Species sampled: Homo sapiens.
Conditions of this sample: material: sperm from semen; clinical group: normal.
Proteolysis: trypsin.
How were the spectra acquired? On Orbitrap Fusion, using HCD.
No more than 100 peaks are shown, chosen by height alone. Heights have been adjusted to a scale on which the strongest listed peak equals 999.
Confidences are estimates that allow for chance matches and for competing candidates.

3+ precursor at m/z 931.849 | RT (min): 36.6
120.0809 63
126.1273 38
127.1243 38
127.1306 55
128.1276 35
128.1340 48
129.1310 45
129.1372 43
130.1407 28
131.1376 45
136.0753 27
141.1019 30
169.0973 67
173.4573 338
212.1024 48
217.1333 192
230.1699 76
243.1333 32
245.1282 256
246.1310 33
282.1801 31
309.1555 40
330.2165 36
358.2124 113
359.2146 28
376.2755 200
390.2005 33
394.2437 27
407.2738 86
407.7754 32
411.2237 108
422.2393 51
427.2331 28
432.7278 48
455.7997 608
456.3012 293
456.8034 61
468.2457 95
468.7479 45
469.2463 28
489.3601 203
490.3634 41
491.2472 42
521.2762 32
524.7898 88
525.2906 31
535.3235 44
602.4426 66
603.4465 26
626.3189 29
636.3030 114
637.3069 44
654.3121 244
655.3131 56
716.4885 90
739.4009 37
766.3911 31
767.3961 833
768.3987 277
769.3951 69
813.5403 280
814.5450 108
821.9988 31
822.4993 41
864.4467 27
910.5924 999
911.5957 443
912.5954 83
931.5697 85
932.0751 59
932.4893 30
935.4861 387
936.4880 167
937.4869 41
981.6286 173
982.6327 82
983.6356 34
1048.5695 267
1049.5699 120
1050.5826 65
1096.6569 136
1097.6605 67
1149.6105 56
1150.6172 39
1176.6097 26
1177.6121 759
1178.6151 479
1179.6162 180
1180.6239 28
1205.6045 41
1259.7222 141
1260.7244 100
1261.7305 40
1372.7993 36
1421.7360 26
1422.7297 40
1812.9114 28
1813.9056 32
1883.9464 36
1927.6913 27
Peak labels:
376.2755  y1
489.3601  y2
602.4426  y3
716.4885  y4
813.5403  y5
407.2738  y5^2
910.5924  y6
455.7997  y6^2
981.6286  y7
1096.6569  y8
1259.7222  y9
1372.7993  y10
390.2005  b1
491.2472  b2
654.3121  b3
767.3961  b4
864.4467  b5
935.4861  b6
1048.5695  b7
1177.6121  b8
1421.7360  b10
1812.9114  b13
1883.9464  b14
636.3030  b3-18
626.3189  a3
739.4009  a4
1149.6105  a8
141.1019  internal-PA-28
169.0973  internal-PA
212.1024  internal-PN
217.1333  internal-PF-28
243.1333  internal-LE
245.1282  internal-PF
282.1801  internal-LPA
309.1555  internal-PPN
358.2124  internal-PFL
411.2237  internal-PALE
422.2393  internal-PPNI
521.2762  internal-PFLY
535.3235  internal-PPNIL
120.0809  F immonium
136.0753  Y immonium
230.1699  whole tag
126.1273  reporter ion
127.1243  reporter ion
127.1306  reporter ion
128.1276  reporter ion
128.1340  reporter ion
129.1310  reporter ion
129.1372  reporter ion
130.1407  reporter ion
131.1376  reporter ion
246.1310  internal-PF M+1
359.2146  internal-PFL M+1
407.7754  y5^2 M+1
456.3012  y6^2 M+1
456.8034  y6^2 M+2
490.3634  y2 M+1
603.4465  y3 M+1
637.3069  b3-18 M+1
655.3131  b3 M+1
768.3987  b4 M+1
769.3951  b4 M+2
814.5450  y5 M+1
911.5957  y6 M+1
912.5954  y6 M+2
936.4880  b6 M+1
937.4869  b6 M+2
982.6327  y7 M+1
983.6356  y7 M+2
1049.5699  b7 M+1
1050.5826  b7 M+2
1097.6605  y8 M+1
1150.6172  a8 M+1
1178.6151  b8 M+1
1179.6162  b8 M+2
1180.6239  b8 M+3
1260.7244  y9 M+1
1261.7305  y9 M+2
1422.7297  b10 M+1
1813.9056  b13 M+1
Top candidate: [TMT6plex]-C[Carbamidomethyl]TYLPALEPFLYDAPPNILK[TMT6plex]
Confidence: 99%
Modified residues: a TMT 6/10/11-plex tag on the N-terminus, carbamidomethylation on C1 and a TMT 6/10/11-plex tag on K20
Molecular formula: C127[13C]8H207N25[15N]2O34S
Neutral mass: 2792.525 Da
Residues whose order the peaks leave open: P9-F10